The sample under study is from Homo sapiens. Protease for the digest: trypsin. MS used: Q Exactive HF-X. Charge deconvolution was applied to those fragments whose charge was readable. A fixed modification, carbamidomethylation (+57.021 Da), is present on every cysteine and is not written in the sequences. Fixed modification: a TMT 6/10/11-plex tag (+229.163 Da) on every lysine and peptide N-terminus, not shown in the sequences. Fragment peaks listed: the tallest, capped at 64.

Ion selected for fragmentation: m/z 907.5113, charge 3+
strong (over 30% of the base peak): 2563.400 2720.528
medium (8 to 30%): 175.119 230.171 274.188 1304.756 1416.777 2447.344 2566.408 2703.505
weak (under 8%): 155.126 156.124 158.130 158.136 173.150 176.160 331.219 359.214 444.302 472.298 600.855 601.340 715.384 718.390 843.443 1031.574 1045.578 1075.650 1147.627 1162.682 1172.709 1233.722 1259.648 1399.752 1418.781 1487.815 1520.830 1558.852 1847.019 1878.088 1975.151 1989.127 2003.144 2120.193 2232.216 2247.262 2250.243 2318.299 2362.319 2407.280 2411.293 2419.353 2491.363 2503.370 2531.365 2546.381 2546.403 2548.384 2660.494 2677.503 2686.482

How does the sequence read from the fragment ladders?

The precursor at m/z 907.5113, charge 3+, has a neutral mass of 2719.512 Da.

y-ion series, C-terminus onward, starting at 19.018 (water plus a proton):
y1 175.119: +156.101 = R
y2 274.188: +99.069 = V
y 718.390: +444.202 = an unread stretch
y 1075.650: +357.260 = K(+229.16)
y 1162.682: +87.032 = S
y 1233.722: +71.040 = A
y 1304.756: +71.034 = A
y 1520.830: +216.074 = possibly D + T, or E + S (order not shown)
y 1878.088: +357.258 = K(+229.16)
y 2120.193: +242.105 = possibly N + Q (order not shown)
y 2362.319: +242.126 = possibly E + L/I (order not shown)
Last y ion to whole peptide (MH+): 358.20 = E with the terminal +229.16

b ions, from the N-terminus, starting at a proton (1.007):
b1 359.214: +358.207 = E with the terminal +229.16
b2 472.298: +113.084 = L/I
b3 601.340: +129.042 = E
b4 715.384: +114.044 = N
b5 843.443: +128.059 = Q
b 1416.777: +573.334 = an unread stretch
b 1487.815: +71.038 = A
b 1558.852: +71.037 = A
b 2003.144: +444.292 = possibly K(+229.16) + S (order not shown)
b 2247.262: +244.118 = possibly F + P, or L/I + M (order not shown)
b 2318.299: +71.037 = A
b 2447.344: +129.045 = E
b 2546.403: +99.059 = V
Taking water and the last b ion from MH+ leaves 156.11 = R

Partial sequence: ELENQK[gap 216.074]AASK[gap 244.118]AEVR. L stands for leucine or isoleucine, which have the same mass.

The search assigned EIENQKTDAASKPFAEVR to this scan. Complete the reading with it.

216.074 = TD (calculated 216.075)
244.118 = PF (calculated 244.121)
Peptide mass: 2719.511 Da (calculated).

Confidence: near certain, 99%
Matched peaks:
p+: 2720.53
y10+: 1304.76
b8+: 1416.78
y2+: 274.19
tag ion: 230.17
b16+: 2447.34
y1+: 175.12
b1+: 359.21
y6+: 718.39
y17+: 2362.32
b3+: 601.34
b12+: 2003.14
y15+: 2120.19
y8+: 1162.68
b2+: 472.30
a1+: 331.22
b14+: 2247.26
b9+: 1487.82
y12+: 1520.83
b15+: 2318.30
a16+: 2419.35
a12+: 1975.15
y9+: 1233.72
b4+: 715.38
y7+: 1075.65
y13+: 1878.09
b6++: 600.86
a2+: 444.30
b17+: 2546.40
b5+: 843.44
b10+: 1558.85
y16-NH3+: 2232.22
b8-NH3+: 1399.75
y14-NH3+: 1989.13